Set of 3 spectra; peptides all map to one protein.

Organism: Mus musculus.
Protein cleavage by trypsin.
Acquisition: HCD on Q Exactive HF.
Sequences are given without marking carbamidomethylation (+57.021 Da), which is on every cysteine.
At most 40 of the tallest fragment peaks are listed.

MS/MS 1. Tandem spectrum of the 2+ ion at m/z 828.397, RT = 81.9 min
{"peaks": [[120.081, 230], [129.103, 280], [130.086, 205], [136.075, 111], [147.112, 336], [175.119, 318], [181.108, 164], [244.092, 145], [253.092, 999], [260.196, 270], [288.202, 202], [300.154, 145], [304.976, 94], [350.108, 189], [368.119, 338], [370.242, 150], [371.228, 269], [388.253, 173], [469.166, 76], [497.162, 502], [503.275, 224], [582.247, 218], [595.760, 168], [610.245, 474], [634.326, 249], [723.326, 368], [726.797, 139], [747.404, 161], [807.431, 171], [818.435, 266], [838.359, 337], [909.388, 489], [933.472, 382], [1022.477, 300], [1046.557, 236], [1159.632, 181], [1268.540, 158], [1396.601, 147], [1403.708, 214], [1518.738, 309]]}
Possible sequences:
  HDDELIDALMDQLK 0.99
Ion assignments:
| m/z | ion |
|---|---|
| 129.103 | y1-H2O |
| 130.086 | y1-NH3 |
| 147.112 | y1 |
| 244.092 | internal DQ |
| 253.092 | b2 |
| 260.196 | y2 |
| 300.154 | internal IDA |
| 350.108 | b3-H2O |
| 368.119 | b3 |
| 370.242 | y3-H2O |
| 371.228 | y3-NH3 |
| 388.253 | y3 |
| 469.166 | a4 |
| 497.162 | b4 |
| 503.275 | y4 |
| 582.247 | a5 |
| 610.245 | b5 |
| 634.326 | y5 |
| 723.326 | b6 |
| 747.404 | y6 |
| 818.435 | y7 |
| 838.359 | b7 |
| 909.388 | b8 |
| 933.472 | y8 |
| 1022.477 | b9 |
| 1046.557 | y9 |
| 1159.632 | y10 |
| 1268.540 | b11 |
| 1396.601 | b12 |
| 1403.708 | y12 |
| 1518.738 | y13 |

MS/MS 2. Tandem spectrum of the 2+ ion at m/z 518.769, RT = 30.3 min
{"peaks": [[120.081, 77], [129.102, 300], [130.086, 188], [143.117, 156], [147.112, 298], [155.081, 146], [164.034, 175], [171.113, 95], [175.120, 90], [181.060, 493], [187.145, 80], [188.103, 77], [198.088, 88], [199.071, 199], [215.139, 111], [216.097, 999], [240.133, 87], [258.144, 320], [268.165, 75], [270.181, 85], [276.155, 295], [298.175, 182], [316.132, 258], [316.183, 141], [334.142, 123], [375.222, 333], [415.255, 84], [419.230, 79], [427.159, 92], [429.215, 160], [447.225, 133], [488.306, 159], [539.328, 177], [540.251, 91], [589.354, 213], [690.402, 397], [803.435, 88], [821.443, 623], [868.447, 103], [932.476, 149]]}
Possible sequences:
  SQMTTLVEK 0.99
Ion assignments:
| m/z | ion |
|---|---|
| 129.102 | y1-H2O |
| 130.086 | y1-NH3 |
| 147.112 | y1 |
| 187.145 | internal TL-CO |
| 188.103 | a2 |
| 198.088 | b2-H2O |
| 199.071 | b2-NH3 |
| 215.139 | internal TL |
| 216.097 | b2 |
| 258.144 | y2-H2O |
| 276.155 | y2 |
| 298.175 | internal TTL-H2O |
| 316.132 | internal MTT-H2O |
| 316.183 | internal TTL |
| 334.142 | internal MTT |
| 375.222 | y3 |
| 415.255 | internal TTLV |
| 447.225 | internal MTTL |
| 488.306 | y4 |
| 589.354 | y5 |
| 690.402 | y6 |
| 803.435 | y7-H2O |
| 821.443 | y7 |
| 932.476 | y8-NH3 |

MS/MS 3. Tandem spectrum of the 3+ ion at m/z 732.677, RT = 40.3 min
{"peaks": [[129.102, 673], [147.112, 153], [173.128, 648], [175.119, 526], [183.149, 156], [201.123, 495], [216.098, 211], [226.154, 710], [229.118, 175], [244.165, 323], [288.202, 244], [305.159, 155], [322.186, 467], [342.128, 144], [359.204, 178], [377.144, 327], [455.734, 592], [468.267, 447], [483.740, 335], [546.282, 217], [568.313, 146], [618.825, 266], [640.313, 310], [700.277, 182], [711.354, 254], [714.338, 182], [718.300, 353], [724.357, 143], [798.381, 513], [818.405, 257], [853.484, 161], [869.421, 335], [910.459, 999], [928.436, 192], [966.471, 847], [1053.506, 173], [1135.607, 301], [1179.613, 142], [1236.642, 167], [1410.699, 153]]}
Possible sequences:
  FPEDQTPITNSPASAGDHVGR 0.99
Ion assignments:
| m/z | ion |
|---|---|
| 175.119 | y1 |
| 216.098 | internal SAG |
| 342.128 | internal PED |
| 468.267 | y4 |
| 483.740 | y10^2 |
| 640.313 | y6 |
| 711.354 | y7 |
| 718.300 | b6 |
| 798.381 | y8 |
| 869.421 | y9 |
| 928.436 | b8 |
| 966.471 | y10 |
| 1053.506 | y11 |

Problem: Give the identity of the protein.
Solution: Coiled-coil domain-containing protein 13 (Ccdc13, D3YV10).

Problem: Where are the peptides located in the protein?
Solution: SQMTTLVEK (368-376), HDDELIDALMDQLK (379-392), FPEDQTPITNSPASAGDHVGR (475-495).

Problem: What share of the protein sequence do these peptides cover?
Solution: In residues: 44 of 709, or 6%.